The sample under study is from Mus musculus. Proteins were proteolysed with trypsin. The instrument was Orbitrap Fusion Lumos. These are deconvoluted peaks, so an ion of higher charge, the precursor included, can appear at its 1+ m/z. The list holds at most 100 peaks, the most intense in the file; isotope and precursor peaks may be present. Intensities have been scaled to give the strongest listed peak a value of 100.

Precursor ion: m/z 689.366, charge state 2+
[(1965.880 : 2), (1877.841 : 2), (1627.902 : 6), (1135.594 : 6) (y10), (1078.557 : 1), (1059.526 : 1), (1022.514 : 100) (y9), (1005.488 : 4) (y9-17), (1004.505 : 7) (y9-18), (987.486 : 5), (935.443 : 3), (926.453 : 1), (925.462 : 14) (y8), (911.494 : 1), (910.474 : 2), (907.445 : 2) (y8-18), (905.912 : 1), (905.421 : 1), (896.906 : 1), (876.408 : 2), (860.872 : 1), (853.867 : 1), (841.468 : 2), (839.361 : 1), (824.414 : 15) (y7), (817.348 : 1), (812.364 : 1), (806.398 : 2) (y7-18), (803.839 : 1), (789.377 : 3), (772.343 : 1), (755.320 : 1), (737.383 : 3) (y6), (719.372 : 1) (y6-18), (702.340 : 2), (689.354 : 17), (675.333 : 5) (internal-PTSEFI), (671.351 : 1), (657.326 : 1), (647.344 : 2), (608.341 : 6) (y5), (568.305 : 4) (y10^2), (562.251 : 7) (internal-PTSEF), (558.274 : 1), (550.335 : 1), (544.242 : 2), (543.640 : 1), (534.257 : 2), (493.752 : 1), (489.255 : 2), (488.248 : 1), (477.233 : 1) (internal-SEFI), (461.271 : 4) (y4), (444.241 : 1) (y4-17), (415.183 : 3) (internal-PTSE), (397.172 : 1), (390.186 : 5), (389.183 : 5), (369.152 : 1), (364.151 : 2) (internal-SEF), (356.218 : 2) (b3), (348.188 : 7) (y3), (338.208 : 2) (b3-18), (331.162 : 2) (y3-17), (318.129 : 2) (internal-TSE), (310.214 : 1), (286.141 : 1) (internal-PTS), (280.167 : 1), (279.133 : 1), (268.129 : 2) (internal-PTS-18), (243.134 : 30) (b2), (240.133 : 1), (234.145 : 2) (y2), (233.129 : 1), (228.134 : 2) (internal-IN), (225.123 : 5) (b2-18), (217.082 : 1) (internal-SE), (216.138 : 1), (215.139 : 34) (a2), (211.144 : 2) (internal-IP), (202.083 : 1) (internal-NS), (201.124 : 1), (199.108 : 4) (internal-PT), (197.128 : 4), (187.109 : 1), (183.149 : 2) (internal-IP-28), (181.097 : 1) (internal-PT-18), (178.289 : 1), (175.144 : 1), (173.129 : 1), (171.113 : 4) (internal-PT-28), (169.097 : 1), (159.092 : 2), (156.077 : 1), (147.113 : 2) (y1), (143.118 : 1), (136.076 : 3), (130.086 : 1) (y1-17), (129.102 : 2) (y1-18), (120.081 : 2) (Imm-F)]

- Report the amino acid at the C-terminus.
  K = lysine.

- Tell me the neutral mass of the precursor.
  1376.717 Da, which is the difference m/z − 1.00728 multiplied by 2.

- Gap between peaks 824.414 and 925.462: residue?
  Subtraction gives 101.048, which matches the residue mass of threonine (T) (101.048).

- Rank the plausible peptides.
  1) EIIPTSEFINSK (high)

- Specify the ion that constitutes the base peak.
  That's y9 at m/z 1022.514, in other words the last 9 residues (PTSEFINSK), charge 1+.

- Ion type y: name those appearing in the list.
  y1, y2, y3, y4, y5, y6, y7, y8, y9 and y10.

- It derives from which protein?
  E3 ubiquitin-protein ligase TRIP12 (Trip12, G5E870), residues 1529 to 1540.

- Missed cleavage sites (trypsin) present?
  It has none.